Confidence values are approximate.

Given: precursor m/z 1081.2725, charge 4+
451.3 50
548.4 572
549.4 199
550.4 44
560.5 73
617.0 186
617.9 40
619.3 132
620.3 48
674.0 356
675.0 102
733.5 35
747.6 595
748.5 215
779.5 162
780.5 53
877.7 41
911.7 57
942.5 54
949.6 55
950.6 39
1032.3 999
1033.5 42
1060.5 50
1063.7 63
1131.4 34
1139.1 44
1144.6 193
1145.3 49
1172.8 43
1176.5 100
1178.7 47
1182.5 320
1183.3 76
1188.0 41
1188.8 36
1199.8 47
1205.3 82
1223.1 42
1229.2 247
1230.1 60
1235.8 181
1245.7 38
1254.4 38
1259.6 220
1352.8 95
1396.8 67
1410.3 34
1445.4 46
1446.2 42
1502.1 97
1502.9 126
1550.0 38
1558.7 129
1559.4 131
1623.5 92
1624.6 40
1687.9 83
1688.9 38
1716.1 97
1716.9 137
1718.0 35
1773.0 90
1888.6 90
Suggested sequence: (tmtpro)-DRVDEEALNFPYEDDFDNDVDALLEEGLC(cam)APK(tmtpro) (99%)
PTMs: a TMTpro tag on the N-terminus, carbamidomethylation on C29 and a TMTpro tag on K32
Precursor error: +2.4 ppm
Explained intensity: 52%
Source protein: Microprocessor complex subunit DGCR8 (DGCR8, Q8WYQ5)
Neutral mass: 4321.061 Da
Peak identities: 451.3 = y1+; 548.4 = y2+; 549.4 = y2+ 13C; 560.5 = b7++; 617.0 = b8++; 619.3 = y3+; 620.3 = y3+ 13C; 674.0 = b9++; 747.6 = b10++; 779.5 = y4+; 780.5 = y4+ 13C; 877.7 = b12++; 949.6 = y6+; 950.6 = y6+ 13C; 1032.3 = y16++; 1060.5 = y7-H2O+; 1188.0 = b17++; 1445.4 = b22++; 1502.1 = b23++; 1558.7 = b24++; 1716.1 = b27++

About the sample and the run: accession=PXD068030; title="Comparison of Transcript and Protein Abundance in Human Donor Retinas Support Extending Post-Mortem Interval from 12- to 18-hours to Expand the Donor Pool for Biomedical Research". Material from Homo sapiens was analysed. Retina punches were lysed in SDS/TEAB by bead beating and sonication, then S-Trap trypsin digested and TMTpro 16-plex labelled. The mixture was split into 20 online high-pH fractions, then run on low-pH 140-min RP LC on an Orbitrap Eclipse with SPS-MS3. Sample details: material: retina (macular punch inferior to fovea); mixed in multiplex: post-mortem interval 12 h and 18 h, 7 donors; fraction: high pH fraction 20% acetonitrile. Proteolysis: trypsin. Fragmentation: CID; instrument: Orbitrap Eclipse. MS2 resolution: low (0.5 m/z tolerance).